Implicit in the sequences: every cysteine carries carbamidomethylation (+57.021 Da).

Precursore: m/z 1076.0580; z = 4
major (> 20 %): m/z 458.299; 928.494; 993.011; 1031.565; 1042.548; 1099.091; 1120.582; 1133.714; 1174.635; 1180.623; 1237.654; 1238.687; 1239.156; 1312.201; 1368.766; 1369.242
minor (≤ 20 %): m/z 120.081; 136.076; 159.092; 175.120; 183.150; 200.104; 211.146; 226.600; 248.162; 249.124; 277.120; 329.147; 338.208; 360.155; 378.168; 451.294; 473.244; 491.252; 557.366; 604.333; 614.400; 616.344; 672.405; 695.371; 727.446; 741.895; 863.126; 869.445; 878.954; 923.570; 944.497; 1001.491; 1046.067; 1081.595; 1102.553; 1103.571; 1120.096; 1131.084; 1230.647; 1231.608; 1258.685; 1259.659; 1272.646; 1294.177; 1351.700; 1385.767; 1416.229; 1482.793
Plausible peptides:
1) RAQEAVVN(deam)GRPFSETLVEVLYNINEQLQTDDVDVPLTK (80%)
Peak identities: 248.162 (y2); 458.299 (y4); 557.366 (y5); 672.405 (y6); 1102.553 (y10); 869.445 (b8); 878.954 (b16^2); 928.494 (b17^2); 993.011 (b18^2); 1042.548 (b19^2); 695.371 (b19^3); 1099.091 (b20^2); 1180.623 (b21^2); 1237.654 (b22^2); 1294.177 (b23^2); 863.126 (b23^3); 329.147 (internal-AQE); 120.081 (imm(F)); 136.076 (imm(Y))

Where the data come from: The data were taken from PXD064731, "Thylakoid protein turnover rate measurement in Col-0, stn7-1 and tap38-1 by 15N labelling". Species sampled: Arabidopsis thaliana. The sample: strain: Col-0; genotype: wild type; treatment: 15N metabolic labelling. Cleaved with trypsin. Instrument and fragmentation method: Orbitrap Exploris 240, HCD.